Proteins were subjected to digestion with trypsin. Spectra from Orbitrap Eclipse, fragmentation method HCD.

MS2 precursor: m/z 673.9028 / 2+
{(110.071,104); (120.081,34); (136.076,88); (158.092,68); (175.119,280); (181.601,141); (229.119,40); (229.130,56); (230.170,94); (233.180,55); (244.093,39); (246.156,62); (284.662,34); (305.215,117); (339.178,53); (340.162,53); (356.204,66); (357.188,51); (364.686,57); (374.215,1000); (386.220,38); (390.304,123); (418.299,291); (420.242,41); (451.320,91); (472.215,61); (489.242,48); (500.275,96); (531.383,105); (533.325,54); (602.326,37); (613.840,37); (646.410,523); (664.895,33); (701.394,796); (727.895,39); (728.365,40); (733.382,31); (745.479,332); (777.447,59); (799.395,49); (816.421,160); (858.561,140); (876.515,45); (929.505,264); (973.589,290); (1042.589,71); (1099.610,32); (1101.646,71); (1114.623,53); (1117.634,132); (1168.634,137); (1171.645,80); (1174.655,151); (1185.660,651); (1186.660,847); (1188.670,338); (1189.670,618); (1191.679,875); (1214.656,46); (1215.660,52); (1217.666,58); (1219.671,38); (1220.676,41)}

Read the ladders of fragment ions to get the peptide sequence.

Neutral mass 1345.791 Da (precursor m/z 673.9028, 2+).

The y series is read from the C-terminus and starts from water plus a proton (19.018):
y1 175.119: +156.101 = R
y2 246.156: +71.037 = A
y3 374.215: +128.059 = Q
y4 489.242: +115.027 = D
y5 602.326: +113.084 = L/I
y6 701.394: +99.068 = V
y7 816.421: +115.027 = D
y8 929.505: +113.084 = L/I
End of the y ladder to MH+: 417.29 = L/I with the terminal +304.21

Series: b; read from: N-terminus; start: a proton (1.007):
b1 418.299: +417.292 = L/I with the terminal +304.21
b2 531.383: +113.084 = L/I
b3 646.410: +115.027 = D
b4 745.479: +99.069 = V
b5 858.561: +113.082 = L/I
b6 973.589: +115.028 = D
b7 1101.646: +128.057 = Q
Subtract the last b ion from the whole peptide (MH+, less water): 227.14 = a gap that fits A + R, or L/I + N, or Q + V (order open)

The matching sequence is (tmtpro)-LLDVIDQAR, which has a calculated mass of 1345.789 Da. Telling L from I takes more than these masses.

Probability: 0.99
Assigned peaks:
y1-NH3: 158.092
y1: 175.119
int(LD): 229.119
y2-NH3: 229.130
int(DQ): 244.093
y2: 246.156
cleaved tag: 305.215
y3-H2O: 356.204
y3-NH3: 357.188
y3: 374.215
a1: 390.304
b1: 418.299
y4-NH3: 472.215
y4: 489.242
b2: 531.383
y5: 602.326
b3: 646.410
precursor-H2O++: 664.895
y6: 701.394
b4: 745.479
y7-NH3: 799.395
y7: 816.421
b5: 858.561
y8: 929.505
b6: 973.589
b7: 1101.646